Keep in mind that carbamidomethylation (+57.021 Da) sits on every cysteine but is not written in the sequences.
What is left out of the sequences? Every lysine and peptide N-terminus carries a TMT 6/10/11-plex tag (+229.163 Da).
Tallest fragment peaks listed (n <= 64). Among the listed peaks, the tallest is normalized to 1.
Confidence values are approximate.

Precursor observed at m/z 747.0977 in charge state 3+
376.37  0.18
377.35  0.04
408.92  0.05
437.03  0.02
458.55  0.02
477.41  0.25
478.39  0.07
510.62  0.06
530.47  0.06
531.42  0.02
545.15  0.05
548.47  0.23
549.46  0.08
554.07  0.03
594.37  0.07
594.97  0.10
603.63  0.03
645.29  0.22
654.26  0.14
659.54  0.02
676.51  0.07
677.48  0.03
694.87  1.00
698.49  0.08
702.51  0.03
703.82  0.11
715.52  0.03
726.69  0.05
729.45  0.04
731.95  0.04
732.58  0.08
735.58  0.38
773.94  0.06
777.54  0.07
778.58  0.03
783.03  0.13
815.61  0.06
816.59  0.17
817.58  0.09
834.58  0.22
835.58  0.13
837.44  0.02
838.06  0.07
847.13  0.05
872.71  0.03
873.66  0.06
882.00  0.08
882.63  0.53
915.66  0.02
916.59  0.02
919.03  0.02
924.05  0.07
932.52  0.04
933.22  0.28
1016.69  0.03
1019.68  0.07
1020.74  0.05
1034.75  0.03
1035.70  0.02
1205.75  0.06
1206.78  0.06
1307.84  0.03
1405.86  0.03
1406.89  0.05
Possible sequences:
* NTSGILGFSVTVGTQATK: secure
Modified residues: only the fixed ones | Formula: C93[13C]8H169N23[15N]2O31 | Theoretical neutral mass: 2238.2625 Da | Error: +3.9 ppm | Matched intensity: 57% | Bond coverage: 13 of 17 | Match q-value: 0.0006 | From protein: Nardilysin (NRDC, O43847) | Location: 968-985 | Measured neutral mass: 2238.271 Da
Annotation:
m/z 376.37: y1
m/z 377.35: y1 13C
m/z 477.41: y2
m/z 478.39: y2 13C
m/z 530.47: y3-H2O
m/z 548.47: y3
m/z 549.46: y3 13C
m/z 554.07: b9 2+
m/z 594.37: b10-H2O 2+
m/z 654.26: b11 2+
m/z 659.54: y4-NH3
m/z 676.51: y4
m/z 677.48: y4 13C
m/z 694.87: b12-H2O 2+
m/z 702.51: b5
m/z 703.82: b12 2+
m/z 731.95: b13 2+
m/z 777.54: y5
m/z 778.58: y5 13C
m/z 815.61: b6
m/z 816.59: y6-H2O
m/z 834.58: y6
m/z 835.58: y6 13C
m/z 872.71: b7
m/z 915.66: y7-H2O
m/z 916.59: y7-NH3
m/z 1016.69: y8-H2O
m/z 1019.68: b8
m/z 1020.74: b8 13C
m/z 1034.75: y8
m/z 1035.70: y8 13C
m/z 1205.75: b10
m/z 1206.78: b10 13C
m/z 1405.86: b12
m/z 1406.89: y12-H2O

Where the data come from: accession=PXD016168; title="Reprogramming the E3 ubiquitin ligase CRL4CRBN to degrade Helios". The sample comes from Homo sapiens. Sample details: run type: fraction series; strain: Jurkat; material: cells; health: T-cell acute lymphoblastic leukemia cell line; time: 4 hours; tmt channels: vehicle (DMSO) x3, ALV1 1 µM, ALV2 1 µM; fraction: 19. The digestion used trypsin. Instrument used: Orbitrap Fusion Lumos. Fragmentation used: CID. Expect fragment mass errors of up to 0.5 m/z.